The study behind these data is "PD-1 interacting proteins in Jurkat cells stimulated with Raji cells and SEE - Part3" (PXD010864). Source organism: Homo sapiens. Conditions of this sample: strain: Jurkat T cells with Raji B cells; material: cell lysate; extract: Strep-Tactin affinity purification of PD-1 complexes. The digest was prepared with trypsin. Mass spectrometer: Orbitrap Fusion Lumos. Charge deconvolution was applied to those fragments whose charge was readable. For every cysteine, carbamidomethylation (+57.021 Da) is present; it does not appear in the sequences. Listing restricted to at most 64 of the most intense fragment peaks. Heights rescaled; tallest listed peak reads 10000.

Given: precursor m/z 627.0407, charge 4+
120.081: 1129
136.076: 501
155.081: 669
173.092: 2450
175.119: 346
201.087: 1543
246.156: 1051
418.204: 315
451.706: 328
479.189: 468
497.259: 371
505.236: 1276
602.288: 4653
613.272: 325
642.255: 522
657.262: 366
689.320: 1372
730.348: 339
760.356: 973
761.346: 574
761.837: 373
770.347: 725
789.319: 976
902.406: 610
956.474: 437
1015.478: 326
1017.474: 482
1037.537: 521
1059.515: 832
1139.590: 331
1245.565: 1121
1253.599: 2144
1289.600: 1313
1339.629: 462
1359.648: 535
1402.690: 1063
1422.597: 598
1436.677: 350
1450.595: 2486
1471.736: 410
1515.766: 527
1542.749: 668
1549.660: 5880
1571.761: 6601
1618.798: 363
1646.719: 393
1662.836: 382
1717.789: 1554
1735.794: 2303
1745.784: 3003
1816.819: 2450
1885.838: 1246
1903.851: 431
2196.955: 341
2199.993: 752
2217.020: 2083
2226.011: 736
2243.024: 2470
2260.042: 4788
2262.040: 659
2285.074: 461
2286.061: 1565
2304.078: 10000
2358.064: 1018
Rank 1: no peptide assigned
Precursor neutral mass: 2504.134 Da